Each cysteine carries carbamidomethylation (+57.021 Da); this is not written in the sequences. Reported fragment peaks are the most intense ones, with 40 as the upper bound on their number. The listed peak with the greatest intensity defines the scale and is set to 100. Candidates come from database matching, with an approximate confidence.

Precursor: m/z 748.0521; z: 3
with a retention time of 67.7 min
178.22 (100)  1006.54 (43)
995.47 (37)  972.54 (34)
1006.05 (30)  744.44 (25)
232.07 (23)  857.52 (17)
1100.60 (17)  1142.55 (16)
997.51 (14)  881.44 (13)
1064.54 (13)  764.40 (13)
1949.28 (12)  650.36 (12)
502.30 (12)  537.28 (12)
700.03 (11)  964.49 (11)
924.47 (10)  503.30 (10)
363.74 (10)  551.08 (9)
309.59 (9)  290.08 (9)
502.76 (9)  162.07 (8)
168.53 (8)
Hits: {"ACPRPEGLNFQDLK[+114.0429]NQLK": "90%"}
Modifications: a diglycine remnant of ubiquitin on K14; Elemental formula: C96H156N30O30S; Theoretical neutral mass: 2241.1324 Da; Precursor mass error: +0.9 ppm; Intensity explained: 54%; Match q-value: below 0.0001; From protein: Replication protein A 32 kDa subunit (RPA2, P15927); Position in protein: 218-235; Observed mass: 2241.134 Da; Stretches of unproven order: A1-C2, P3-L8, N15-K18
Fragment annotation:
m/z 232.07: b2+
m/z 502.30: y4+
m/z 537.28: PRPEG internal
m/z 744.44: y5+
m/z 857.52: y6+
m/z 881.44: b8+
m/z 972.54: y7+
m/z 995.47: b9+
m/z 997.51: y16-NH3++
m/z 1006.05: y16++
m/z 1006.54: y16++ 13C
m/z 1100.60: y8+
m/z 1142.55: b10+

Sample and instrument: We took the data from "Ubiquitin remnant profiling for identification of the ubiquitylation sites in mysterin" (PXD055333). The sample comes from Homo sapiens. The sample: strain: HEK293T; material: cells; genotype: mysterin RING finger mutant (H4014N) overexpression; extract: K-ε-GG ubiquitin remnant peptide enrichment. The digestion used trypsin. Instrument and fragmentation method: Orbitrap Fusion Lumos, HCD.